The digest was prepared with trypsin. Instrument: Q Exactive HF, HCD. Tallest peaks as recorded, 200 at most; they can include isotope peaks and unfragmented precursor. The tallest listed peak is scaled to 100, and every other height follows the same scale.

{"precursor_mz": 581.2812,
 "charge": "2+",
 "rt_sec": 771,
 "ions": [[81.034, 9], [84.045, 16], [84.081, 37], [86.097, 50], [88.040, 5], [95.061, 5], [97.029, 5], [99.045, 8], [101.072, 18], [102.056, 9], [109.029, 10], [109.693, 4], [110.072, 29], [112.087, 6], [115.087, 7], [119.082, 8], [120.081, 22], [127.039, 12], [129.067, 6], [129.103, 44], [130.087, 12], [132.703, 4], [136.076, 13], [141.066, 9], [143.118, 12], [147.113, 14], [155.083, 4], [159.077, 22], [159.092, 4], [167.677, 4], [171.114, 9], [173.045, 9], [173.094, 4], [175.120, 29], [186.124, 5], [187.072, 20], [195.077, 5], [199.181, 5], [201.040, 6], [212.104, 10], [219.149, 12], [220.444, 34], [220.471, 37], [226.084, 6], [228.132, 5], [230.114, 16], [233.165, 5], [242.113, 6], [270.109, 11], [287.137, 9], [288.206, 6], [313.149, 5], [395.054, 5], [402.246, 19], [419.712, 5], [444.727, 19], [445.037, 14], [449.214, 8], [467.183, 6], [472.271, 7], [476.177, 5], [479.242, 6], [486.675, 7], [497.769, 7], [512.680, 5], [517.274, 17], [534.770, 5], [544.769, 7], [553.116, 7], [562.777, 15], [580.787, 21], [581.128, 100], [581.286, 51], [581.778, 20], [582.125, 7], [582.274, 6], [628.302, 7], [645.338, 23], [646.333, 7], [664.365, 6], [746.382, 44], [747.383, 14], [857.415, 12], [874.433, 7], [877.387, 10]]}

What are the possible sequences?
DATQTQDNLR (99%)

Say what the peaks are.
- 175.12: y(1)+
- 288.21: y(2)+
- 402.25: y(3)+
- 517.27: y(4)+
- 645.34: y(5)+
- 746.38: y(6)+
- 874.43: y(7)+
- 187.07: b(2)+
- 628.30: y(5)-NH3+
- 857.42: y(7)-NH3+
- 479.24: y(8)-H2O++
- 270.11: b(3)-H2O+
- 88.04: a(1)+
- 159.08: a(2)+
- 84.05: imm(Q-NH3)
- 86.10: imm(L/I)
- 101.07: imm(Q)
- 112.09: imm(R-NH3)
- 747.38: y(6)+ isotope

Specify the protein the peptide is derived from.
Uncharacterized protein (PF3D7_0701900, Q8IC48), residues 356 to 365.

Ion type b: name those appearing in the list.
b2.